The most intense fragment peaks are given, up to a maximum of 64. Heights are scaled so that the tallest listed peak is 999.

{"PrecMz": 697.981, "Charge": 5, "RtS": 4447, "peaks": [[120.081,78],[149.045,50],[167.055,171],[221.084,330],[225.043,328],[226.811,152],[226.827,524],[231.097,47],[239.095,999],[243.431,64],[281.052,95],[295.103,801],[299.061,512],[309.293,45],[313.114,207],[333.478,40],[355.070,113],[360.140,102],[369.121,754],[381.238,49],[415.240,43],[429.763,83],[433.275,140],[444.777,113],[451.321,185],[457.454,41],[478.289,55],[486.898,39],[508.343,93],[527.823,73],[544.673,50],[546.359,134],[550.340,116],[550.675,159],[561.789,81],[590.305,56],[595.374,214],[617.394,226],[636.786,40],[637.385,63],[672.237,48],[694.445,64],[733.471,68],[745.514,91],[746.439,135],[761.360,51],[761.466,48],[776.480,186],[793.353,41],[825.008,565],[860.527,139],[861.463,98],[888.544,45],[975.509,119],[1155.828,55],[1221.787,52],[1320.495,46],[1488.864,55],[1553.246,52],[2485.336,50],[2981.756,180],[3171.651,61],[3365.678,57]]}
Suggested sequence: [TMTpro]-QLAEDNFGETEEVAPPTLRPVPPVSGK[TMTpro] (secure)
Molecular formula: C143[13C]14H251N35[15N]4O49 | Calculated monoisotopic mass: 3484.8699 Da | Backbone bonds with an ion: 14 of 26 | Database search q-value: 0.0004 | Order not shown by the fragments: F7-V13, P16-V21
What each peak is: 120.08 -> imm(F) | 360.14 -> int. ETE | 433.28 -> b1 | 444.78 -> y6 2+ | 451.32 -> y1 | 508.34 -> y2 | 546.36 -> b2 | 550.34 -> y13 3+ | 550.68 -> y13 3+ 13C | 595.37 -> y3 | 617.39 -> b3 | 694.45 -> y4 | 746.44 -> b4 | 776.48 -> y12 2+ | 825.01 -> y13 2+ | 860.53 -> y14 2+ | 861.46 -> b5 | 888.54 -> y6 | 975.51 -> b6

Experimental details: Enzyme used for proteolysis: trypsin. Instrument for these spectra: Orbitrap Fusion Lumos.